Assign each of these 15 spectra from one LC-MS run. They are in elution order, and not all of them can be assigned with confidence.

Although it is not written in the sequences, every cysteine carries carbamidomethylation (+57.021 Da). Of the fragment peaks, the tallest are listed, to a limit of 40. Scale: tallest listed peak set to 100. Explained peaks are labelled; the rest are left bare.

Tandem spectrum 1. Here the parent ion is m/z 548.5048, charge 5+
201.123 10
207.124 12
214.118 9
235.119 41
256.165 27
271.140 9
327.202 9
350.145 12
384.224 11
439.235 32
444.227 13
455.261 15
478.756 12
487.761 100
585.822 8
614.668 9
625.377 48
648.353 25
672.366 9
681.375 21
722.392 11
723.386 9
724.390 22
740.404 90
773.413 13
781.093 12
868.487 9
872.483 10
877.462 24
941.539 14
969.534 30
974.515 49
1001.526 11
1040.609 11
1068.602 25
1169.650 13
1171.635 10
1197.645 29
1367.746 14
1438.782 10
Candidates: unidentified
Observed mass: 2737.488 Da

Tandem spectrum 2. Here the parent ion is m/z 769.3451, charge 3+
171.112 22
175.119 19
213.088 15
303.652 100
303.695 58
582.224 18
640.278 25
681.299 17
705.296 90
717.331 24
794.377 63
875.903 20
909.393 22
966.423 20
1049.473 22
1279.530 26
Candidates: no confident match
Observed mass: 2305.013 Da

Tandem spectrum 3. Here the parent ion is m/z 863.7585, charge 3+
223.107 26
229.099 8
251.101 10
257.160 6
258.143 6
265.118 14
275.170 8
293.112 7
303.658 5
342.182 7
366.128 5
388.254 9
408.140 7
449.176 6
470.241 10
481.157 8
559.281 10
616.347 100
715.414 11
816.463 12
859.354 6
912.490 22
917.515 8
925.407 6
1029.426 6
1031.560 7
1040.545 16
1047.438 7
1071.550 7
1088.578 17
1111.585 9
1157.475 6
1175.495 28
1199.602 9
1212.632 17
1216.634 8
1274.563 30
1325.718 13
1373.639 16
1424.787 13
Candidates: not identified
Observed mass: 2588.254 Da

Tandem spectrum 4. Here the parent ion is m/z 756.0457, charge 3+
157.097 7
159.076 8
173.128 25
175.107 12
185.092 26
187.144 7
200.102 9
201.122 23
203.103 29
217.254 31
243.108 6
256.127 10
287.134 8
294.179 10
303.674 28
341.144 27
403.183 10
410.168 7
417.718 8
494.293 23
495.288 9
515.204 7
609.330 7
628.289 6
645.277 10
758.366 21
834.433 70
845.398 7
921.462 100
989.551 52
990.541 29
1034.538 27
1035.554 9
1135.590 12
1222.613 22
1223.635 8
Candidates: no peptide assigned
Observed mass: 2265.115 Da

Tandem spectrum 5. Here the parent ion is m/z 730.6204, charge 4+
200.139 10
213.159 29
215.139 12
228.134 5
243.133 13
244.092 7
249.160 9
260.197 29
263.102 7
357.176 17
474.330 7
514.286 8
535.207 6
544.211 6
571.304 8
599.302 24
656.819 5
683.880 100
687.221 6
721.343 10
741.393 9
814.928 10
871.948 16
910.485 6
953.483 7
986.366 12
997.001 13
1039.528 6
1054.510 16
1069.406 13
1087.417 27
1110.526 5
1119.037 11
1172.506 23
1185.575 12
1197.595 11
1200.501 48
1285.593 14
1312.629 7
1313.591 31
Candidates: not identified
Observed mass: 2918.452 Da

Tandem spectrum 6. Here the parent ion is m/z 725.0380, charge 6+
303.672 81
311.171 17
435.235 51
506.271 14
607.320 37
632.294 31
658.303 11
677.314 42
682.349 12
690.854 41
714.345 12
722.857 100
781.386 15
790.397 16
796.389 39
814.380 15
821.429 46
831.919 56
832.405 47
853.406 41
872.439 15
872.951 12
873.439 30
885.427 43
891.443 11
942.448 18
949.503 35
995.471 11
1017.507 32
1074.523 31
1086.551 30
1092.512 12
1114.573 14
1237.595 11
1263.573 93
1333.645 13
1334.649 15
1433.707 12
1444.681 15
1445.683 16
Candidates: unassigned
Observed mass: 4344.184 Da

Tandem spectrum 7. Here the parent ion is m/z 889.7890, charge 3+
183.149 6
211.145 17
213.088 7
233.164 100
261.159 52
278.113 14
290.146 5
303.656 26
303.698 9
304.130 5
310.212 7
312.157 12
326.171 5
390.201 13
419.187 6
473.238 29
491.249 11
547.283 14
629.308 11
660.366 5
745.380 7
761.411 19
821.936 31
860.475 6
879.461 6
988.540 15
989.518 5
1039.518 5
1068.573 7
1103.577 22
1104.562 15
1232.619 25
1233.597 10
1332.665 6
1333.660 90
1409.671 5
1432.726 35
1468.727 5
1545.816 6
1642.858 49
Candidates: not identified
Observed mass: 2666.345 Da

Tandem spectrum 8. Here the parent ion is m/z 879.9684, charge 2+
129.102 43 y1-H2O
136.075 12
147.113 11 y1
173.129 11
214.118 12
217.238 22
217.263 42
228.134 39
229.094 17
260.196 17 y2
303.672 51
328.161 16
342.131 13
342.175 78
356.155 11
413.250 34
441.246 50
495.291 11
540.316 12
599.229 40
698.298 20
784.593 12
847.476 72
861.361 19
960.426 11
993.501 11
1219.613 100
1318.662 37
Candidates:
* KANCWEVVRIGADIK - 55%
Observed mass: 1757.922 Da

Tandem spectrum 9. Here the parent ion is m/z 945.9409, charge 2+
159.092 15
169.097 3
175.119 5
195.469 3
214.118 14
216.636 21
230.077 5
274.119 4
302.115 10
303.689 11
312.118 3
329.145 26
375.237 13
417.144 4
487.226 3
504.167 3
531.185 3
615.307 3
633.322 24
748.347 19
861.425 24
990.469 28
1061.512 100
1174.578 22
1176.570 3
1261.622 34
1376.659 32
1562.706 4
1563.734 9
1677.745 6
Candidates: none found
Observed mass: 1889.867 Da

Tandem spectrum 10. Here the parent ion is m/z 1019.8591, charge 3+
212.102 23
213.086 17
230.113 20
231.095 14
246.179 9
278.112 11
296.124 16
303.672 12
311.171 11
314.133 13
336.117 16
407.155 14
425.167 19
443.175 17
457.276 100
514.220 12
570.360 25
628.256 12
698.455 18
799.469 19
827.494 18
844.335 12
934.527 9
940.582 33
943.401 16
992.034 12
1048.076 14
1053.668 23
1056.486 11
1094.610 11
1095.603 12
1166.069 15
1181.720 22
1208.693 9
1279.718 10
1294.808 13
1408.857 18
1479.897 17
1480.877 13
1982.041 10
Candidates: unidentified
Observed mass: 3056.555 Da
Several fragments fit a peptide of similar m/z: QTTEADTDVIDDSNAANLQILEKLPNVK, charge 3, m/z 1019.19; its peaks: b2 = 230.113 | y2 = 246.179 | y4 = 457.276 | y5 = 570.360 | y6 = 698.455 | y7 = 827.494 | y8 = 940.582 | y9 = 1053.668 | y10 = 1181.720 | y11 = 1294.808 | y12 = 1408.857 | y13 = 1479.897

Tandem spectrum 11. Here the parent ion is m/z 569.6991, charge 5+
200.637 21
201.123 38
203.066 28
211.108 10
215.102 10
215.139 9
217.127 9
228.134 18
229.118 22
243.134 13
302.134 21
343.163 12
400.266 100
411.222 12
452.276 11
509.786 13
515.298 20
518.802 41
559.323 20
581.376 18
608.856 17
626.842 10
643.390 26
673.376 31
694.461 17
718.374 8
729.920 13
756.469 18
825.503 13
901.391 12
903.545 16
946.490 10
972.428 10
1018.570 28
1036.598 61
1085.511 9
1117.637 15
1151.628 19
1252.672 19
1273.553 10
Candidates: no peptide assigned
Observed mass: 2843.459 Da
Several fragments fit a peptide of similar m/z: INDLTDPNMLAHLLK, charge 3, m/z 569.97; its peaks: b2 = 228.134 | b3 = 343.163 | y5 = 581.376 | y6 = 694.461 | y7 = 825.503 | y9 = 1036.598 | y10 = 1151.628 | y11 = 1252.672

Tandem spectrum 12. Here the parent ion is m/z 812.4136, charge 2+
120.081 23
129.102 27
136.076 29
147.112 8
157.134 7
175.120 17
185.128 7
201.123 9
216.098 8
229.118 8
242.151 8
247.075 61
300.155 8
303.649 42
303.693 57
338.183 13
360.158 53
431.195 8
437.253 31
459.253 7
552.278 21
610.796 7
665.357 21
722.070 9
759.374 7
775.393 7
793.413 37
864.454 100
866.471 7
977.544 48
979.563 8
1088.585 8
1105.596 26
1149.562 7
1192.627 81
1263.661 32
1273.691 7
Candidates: not identified
Observed mass: 1622.813 Da

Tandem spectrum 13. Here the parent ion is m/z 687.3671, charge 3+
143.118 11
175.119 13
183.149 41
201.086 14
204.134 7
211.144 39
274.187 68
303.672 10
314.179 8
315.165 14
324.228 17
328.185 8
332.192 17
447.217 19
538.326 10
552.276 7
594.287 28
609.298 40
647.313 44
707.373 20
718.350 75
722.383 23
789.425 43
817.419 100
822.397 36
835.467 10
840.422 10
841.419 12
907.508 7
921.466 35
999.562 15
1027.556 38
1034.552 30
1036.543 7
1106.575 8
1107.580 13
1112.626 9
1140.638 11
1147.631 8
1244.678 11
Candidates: none found
Observed mass: 2059.079 Da
Several fragments fit a peptide of similar m/z: AVDNVNNIIAEALIGYDVR, charge 3, m/z 687.03; its peaks: y1 = 175.119 | y2 = 274.187 | y4 = 552.276 | y5 = 609.298 | y6 = 722.383 | y7 = 835.467 | b8 = 840.422

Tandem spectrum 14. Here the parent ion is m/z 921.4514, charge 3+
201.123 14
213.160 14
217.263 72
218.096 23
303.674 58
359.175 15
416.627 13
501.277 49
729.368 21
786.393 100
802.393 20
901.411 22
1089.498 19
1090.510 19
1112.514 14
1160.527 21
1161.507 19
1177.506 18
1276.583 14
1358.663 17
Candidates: unidentified
Observed mass: 2761.332 Da

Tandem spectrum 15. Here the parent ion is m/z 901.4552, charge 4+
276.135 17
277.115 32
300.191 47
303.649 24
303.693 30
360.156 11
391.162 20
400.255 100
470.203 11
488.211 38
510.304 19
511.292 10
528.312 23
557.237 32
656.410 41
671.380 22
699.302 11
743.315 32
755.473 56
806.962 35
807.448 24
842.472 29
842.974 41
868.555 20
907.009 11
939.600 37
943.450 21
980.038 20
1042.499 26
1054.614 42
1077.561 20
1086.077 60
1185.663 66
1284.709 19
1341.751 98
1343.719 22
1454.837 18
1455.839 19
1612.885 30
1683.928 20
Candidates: not identified
Observed mass: 3601.792 Da

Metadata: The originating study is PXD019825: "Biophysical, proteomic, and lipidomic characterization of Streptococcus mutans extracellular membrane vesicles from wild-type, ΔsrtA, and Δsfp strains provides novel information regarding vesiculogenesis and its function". The sample was obtained from Streptococcus mutans serotype C. The sample: material: cytoplasmic membrane; medium: Terleckyj defined medium; genotype: wild type. The enzyme used for digestion was trypsin. The data come from Q Exactive HF.